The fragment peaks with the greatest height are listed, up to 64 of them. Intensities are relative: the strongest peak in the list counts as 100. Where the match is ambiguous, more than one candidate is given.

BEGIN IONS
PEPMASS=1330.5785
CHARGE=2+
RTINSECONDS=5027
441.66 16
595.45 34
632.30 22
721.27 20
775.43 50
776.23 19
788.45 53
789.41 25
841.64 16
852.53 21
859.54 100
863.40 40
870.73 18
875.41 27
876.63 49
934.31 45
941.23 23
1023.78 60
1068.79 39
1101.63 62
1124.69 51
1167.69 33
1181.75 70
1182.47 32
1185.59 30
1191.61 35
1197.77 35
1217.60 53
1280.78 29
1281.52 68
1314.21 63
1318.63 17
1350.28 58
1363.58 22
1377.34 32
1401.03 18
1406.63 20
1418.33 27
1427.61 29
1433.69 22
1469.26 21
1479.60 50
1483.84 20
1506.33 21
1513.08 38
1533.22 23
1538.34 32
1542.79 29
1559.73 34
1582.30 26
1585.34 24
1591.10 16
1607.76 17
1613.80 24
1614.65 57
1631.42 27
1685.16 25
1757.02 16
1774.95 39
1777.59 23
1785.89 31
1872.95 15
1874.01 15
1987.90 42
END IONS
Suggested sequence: LLNNW(+31.99)DVC(+57.02)ADM(+15.99)VGTFTDTEDPAK
Estimated probability: 0.85
Elemental formula: C112H170N28O43S2 | Precursor mass error: +0.2 ppm | Bond coverage: 12 of 22 | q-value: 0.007 | Protein: Retinol-binding protein 4 (RBP4, P02753) | Order taken from the database: N3-W5, V7-C8, D17-K23
Peak labels: 775.43 [y7] | 776.23 [y7 M+1] | 788.45 [b6] | 789.41 [b6 M+1] | 859.54 [a7 or y8-NH3] | 876.63 [y8] | 1023.78 [y9] | 1101.63 [b9-NH3] | 1124.69 [y10] | 1181.75 [y11] | 1217.60 [y21 2+] | 1280.78 [y12] | 1363.58 [b11-NH3] | 1427.61 [y13] | 1479.60 [b12] | 1542.79 [y14] | 1613.80 [y15] | 1872.95 [y17] | 1874.01 [y17 M+1] | 1987.90 [y18]

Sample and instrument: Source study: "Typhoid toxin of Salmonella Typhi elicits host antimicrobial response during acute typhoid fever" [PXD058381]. The sample comes from Homo sapiens. Sample conditions: material: blood plasma, immunodepleted of 14 abundant proteins. Digestion was done with trypsin. Peptides were fragmented with CID and the spectra were recorded on LTQ Orbitrap Elite. Low-resolution MS/MS; allow 0.5 m/z on fragment masses.